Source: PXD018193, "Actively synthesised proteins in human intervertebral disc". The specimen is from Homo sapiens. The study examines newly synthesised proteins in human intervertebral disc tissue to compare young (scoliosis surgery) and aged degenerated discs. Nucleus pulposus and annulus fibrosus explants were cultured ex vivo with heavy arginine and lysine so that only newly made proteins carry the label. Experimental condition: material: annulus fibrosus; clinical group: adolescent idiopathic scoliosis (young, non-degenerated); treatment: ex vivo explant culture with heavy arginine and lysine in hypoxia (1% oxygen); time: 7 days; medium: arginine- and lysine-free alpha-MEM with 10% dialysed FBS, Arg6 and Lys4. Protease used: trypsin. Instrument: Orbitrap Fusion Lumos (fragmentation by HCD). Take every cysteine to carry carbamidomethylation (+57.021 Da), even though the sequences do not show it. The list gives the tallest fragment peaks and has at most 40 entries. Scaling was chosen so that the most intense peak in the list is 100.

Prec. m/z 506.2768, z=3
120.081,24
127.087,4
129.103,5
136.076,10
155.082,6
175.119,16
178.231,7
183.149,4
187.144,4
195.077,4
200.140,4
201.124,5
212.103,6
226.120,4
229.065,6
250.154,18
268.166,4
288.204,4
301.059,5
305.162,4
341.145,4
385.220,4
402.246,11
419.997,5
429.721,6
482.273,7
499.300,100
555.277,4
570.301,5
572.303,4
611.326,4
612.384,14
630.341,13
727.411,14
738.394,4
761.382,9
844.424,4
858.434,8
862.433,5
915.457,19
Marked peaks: y(1) +R (175.119), y(2) +L (288.204), y(3) +N (402.246), y(4) +P (499.300), y(4)++ (250.154), y(5) +I (612.384), y(6) +D (727.411), y(11)++ (630.341), b(5) (572.303), y(3)-NH3 (385.220), y(4)-NH3 (482.273), b(5)-NH3 (555.277), a(1) (129.103), internal-AK (200.140), internal-PN (212.103), imm(F) (120.081)
Likeliest peptide: [Carbamyl]-LTAKDFADIPNLR (0.90)
Molecular formula: C67H109N19O21
Calculated mass: 1515.8045 Da
Precursor mass error: +2.7 ppm
Intensity explained: 64%
Bond coverage: 8 of 12
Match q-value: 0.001
Protein match: Mimecan (OGN, P20774)
Location: 134-146
Protein's organism: Homo sapiens
Precursor neutral mass: 1515.809 Da
Residues the ladder does not order: L1-T2, A3-D5, F6-A7